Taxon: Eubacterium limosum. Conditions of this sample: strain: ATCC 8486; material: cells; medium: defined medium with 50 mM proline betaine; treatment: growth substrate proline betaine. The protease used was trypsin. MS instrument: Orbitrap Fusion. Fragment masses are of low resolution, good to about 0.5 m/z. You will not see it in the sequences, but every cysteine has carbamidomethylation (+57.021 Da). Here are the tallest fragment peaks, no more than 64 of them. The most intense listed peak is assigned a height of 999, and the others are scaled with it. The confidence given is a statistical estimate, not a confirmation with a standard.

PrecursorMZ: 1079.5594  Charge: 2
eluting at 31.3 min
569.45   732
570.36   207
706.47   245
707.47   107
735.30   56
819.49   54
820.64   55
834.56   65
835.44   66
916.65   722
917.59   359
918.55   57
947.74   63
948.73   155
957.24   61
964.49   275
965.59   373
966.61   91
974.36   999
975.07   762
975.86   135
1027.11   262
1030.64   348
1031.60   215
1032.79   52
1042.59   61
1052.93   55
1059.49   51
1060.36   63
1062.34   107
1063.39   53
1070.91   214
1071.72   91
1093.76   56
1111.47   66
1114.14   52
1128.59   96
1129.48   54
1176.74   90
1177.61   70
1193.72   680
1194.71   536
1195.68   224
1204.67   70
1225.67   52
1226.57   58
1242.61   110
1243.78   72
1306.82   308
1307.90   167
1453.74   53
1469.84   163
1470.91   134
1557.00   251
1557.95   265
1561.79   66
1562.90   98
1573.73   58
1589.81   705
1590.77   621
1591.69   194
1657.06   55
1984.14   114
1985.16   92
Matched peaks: 569.45 [y5], 916.65 [y8], 1589.81 [b13], 1193.72 [y10], 1590.77 [b13 iso1], 1194.71 [y10 iso1], 965.59 [b8], 917.59 [y8 iso1], 1030.64 [y9], 1306.82 [y11], 1557.95 [y13 iso1], 1557.00 [y13], 706.47 [y6], 1031.60 [y9 iso1], 1070.91 [precursor-18(2+)], 570.36 [y5 iso1], 1307.90 [y11 iso1], 1469.84 [y12], 1470.91 [y12 iso1], 1984.14 [b17], 1242.61 [b10], 707.47 [y6 iso1], 1128.59 [b9], 1985.16 [b17 iso1], 966.61 [b8 iso1], 1176.74 [y10-17], 1243.78 [b10 iso1], 1177.61 [y10-17 iso1], 835.44 [b7-17], 1111.47 [b9-17], 1561.79 [a13], 957.24 [y16(2+)], 819.49 [y7], 1129.48 [b9 iso1], 1225.67 [b10-17]
Proposed peptide: MNQEVSYLYNPLHPAILR
Confidence in the match: confident
Modified residues: none
Calculated mass: 2157.1041 Da
Share of listed intensity explained: 66%
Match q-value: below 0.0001
Observed mass: 2157.104 Da
Order not fixed by the main ion series: M1-N2, Q3-V5, P14-L17